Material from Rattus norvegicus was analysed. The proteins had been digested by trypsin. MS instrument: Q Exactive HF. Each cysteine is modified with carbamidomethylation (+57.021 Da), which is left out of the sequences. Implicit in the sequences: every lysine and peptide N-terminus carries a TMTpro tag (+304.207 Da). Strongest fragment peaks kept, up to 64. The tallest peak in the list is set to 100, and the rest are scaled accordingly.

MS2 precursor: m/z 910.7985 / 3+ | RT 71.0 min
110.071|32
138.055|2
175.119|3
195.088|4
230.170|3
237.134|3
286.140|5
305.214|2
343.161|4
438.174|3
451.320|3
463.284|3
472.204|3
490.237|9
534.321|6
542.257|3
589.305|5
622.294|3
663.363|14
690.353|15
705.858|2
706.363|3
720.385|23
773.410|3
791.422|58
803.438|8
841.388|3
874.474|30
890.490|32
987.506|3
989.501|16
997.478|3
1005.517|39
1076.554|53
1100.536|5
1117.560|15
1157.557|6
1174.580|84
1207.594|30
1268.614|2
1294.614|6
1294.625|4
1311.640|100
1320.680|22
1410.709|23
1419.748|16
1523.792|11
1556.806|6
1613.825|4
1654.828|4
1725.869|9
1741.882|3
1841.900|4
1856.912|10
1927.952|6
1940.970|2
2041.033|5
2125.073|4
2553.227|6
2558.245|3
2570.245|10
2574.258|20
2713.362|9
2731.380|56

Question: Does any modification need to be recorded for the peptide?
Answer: No, none to report.

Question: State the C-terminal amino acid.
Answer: That is arginine (R).

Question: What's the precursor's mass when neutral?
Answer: In daltons, 2729.374, from (m/z − 1.00728) × 3.

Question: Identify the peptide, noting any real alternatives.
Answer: GTAEGAVDAMLVHGQDAITVSNGGR (confidence 0.99)

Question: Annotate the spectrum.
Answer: H immonium at 110.071, y1 at 175.119, internal-HG at 195.088, internal-VH at 237.134, internal-AVD at 286.140, whole tag at 305.214, internal-GAVD at 343.161, internal-HGQD at 438.174, b2 at 463.284, y5 at 490.237, b3 at 534.321, y6 at 589.305, b4 at 663.363, y7 at 690.353, y14++ at 705.858, y14++ M+1 at 706.363, b5 at 720.385, b6-H2O at 773.410, b6 at 791.422, y8 at 803.438, y9 at 874.474, b7 at 890.490, b8-H2O at 987.506, y10 at 989.501, b8 at 1005.517, b9 at 1076.554, y11-NH3 at 1100.536, y11 at 1117.560, y12-NH3 at 1157.557, y12 at 1174.580, b10 at 1207.594, y13-NH3 at 1294.614, y13 at 1311.640, b11 at 1320.680, y14 at 1410.709, b12 at 1419.748, y15 at 1523.792, b13 at 1556.806, b14 at 1613.825, y16 at 1654.828, y17 at 1725.869, b15 at 1741.882, b16 at 1856.912, b17 at 1927.952, b18 at 2041.033, b19-NH3 at 2125.073

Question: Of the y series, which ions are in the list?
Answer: y1, y5, y6, y7, y8, y9, y10, y11, y12, y13, y14, y15, y16 and y17.

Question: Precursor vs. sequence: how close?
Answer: Calculated m/z: 910.7982; error: +0.3 ppm.

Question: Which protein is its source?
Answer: ER membrane protein complex subunit 1 (Emc1, A0A8I5ZYA8), residues 81 to 105.